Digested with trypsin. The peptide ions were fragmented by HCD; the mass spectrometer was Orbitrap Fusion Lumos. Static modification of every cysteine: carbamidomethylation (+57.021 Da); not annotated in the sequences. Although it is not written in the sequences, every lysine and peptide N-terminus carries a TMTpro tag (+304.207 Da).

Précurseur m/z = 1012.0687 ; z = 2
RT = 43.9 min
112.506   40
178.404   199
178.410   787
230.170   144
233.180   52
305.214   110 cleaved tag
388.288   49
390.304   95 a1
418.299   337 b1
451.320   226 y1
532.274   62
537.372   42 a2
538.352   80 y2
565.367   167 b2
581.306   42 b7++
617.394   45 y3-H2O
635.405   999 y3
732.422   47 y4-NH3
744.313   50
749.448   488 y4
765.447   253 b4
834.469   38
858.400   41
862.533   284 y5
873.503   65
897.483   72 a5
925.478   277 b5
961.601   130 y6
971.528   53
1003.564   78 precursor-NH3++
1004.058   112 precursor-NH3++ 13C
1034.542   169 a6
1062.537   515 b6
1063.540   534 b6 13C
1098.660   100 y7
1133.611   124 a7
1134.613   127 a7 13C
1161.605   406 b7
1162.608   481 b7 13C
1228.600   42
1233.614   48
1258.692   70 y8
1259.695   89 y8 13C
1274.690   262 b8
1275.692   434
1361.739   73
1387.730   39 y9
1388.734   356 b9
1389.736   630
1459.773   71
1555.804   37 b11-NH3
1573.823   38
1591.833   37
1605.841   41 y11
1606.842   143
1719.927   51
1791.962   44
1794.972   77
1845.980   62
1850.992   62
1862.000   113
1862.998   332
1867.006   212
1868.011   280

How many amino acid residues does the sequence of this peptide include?
It contains 12 residues.

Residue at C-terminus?
Residue: lysine (K).

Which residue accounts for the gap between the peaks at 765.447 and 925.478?
Between the peaks lies a gap of 160.031, matching cysteine (C) with carbamidomethylation, for which the residue mass is 160.031.

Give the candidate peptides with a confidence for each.
LFAECHVINPSK
Est. probability: 99%
Also possible: none close

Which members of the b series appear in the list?
b1, b2, b4, b5, b6, b7, b8 and b9.

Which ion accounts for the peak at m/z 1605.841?
The ion observed at m/z 1605.841 is y11. It represents the last 11 residues (FAECHVINPSK), charge 1+.

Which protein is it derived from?
E3 ubiquitin-protein ligase ARIH1 (ARIH1, Q9Y4X5), residues 157 to 168.

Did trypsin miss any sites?
Zero.